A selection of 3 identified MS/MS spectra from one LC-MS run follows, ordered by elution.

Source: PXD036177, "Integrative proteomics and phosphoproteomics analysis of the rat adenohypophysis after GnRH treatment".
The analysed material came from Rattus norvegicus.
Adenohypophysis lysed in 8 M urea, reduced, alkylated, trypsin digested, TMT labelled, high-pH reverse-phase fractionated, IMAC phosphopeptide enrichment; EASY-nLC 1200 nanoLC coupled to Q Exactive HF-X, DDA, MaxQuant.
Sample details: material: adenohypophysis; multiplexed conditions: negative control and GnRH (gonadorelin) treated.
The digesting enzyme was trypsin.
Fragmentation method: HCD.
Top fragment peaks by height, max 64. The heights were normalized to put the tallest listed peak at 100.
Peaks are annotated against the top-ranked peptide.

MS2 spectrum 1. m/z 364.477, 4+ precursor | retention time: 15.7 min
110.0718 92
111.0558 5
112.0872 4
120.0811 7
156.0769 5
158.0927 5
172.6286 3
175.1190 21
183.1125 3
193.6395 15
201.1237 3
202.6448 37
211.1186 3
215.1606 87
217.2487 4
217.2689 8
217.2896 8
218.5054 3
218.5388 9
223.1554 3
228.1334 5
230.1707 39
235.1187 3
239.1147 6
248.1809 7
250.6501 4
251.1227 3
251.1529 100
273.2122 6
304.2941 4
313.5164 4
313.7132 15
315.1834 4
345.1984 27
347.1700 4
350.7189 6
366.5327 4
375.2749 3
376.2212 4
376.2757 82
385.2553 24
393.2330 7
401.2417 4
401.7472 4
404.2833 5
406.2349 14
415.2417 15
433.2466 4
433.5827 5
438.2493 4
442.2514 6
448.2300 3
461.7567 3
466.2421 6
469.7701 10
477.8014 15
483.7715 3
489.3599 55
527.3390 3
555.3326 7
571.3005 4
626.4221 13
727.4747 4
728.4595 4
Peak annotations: immonium H (110.07), immonium R-NH3 (112.09), int. VT-H2O (183.11), b1++ (193.64), int. VT (201.12), int. TH-CO (211.12), int. GAV (228.13), whole tag (230.17), int. TH (239.11), b2++ (251.15), y3++ (313.71), b4++ (315.18), y1+ (376.28), b6-H2O++ (406.23), b6++ (415.24), y7++ (477.80), b7++ (483.77), y2+ (489.36), y3+ (626.42), y4+ (727.47)
Suggested sequence: [+229.1629]-RN[+0.9840]GAVTHIK[+229.1629]
Reliability: 0.99
Explained intensity: 56%
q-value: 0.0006

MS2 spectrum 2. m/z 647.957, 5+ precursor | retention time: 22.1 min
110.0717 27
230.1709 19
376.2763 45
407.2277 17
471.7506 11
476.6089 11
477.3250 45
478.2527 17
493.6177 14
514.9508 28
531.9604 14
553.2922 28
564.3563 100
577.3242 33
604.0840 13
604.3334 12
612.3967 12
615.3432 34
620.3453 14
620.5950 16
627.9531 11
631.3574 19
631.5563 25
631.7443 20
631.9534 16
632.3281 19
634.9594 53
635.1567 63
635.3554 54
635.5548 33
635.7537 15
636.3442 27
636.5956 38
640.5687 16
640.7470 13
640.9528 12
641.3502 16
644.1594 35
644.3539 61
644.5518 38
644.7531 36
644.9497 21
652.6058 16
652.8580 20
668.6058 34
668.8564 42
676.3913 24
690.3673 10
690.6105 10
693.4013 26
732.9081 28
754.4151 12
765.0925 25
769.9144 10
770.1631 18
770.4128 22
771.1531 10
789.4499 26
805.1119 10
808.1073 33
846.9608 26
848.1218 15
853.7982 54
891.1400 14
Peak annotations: immonium H (110.07), whole tag (230.17), y1+ (376.28), b5++ (407.23), b6++ (471.75), b8+++ (476.61), y2+ (477.33), b2+ (478.25), b9+++ (514.95), b10+++ (553.29), y3+ (564.36), b3+ (577.32), b4-CH4SO+ (612.40), precursor-CH4SO^5 (634.96), precursor-CH4SO^5 13C (635.16), precursor-CH4SO^5 13C2 (635.36), precursor-CH4SO^5 13C3 (635.55), precursor-H2O^5 (644.16), precursor-NH3^5 (644.35), precursor-NH3^5 13C (644.55), precursor-NH3^5 13C2 (644.75), precursor-NH3^5 13C3 (644.95), b4+ (676.39), y4+ (693.40), y10++ (732.91), y15+++ (765.09), y11++ (789.45), b16+++ (805.11), y16+++ (808.11), y12++ (846.96), b17+++ (848.12), y17+++ (853.80), b18+++ (891.14)
Suggested sequence: [+229.1629]-TM[+15.9949]VVHEK[+229.1629]QDDLGK[+229.1629]GGNEESTK[+229.1629] picked at isotope +1
Reliability: 0.98
Explained intensity: 65%
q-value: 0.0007

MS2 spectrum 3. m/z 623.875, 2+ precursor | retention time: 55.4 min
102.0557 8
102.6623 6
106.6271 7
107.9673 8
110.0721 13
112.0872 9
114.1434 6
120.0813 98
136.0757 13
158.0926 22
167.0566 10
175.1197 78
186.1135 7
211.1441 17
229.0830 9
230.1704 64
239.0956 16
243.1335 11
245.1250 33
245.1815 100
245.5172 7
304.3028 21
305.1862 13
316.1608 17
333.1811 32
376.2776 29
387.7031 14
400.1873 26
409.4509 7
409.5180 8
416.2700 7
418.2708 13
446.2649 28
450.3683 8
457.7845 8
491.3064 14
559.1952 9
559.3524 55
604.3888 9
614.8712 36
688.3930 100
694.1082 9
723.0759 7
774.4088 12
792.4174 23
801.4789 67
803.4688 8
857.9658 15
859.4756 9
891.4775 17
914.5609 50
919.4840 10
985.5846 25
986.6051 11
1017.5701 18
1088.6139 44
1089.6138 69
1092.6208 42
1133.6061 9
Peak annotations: immonium E (102.06), immonium R-NH3 (112.09), y1-NH3+ (158.09), y1+ (175.12), whole tag (230.17), y2-NH3+ (245.13), a1+ (305.19), y3-NH3+ (316.16), b1+ (333.18), a2+ (418.27), b2+ (446.26), y8++ (457.78), b3+ (559.35), precursor-H2O++ (614.87), b4+ (688.39), b5+ (801.48), b6+ (914.56)
Suggested sequence: [+229.1629]-CLIEILASR
Reliability: 0.99
Explained intensity: 44%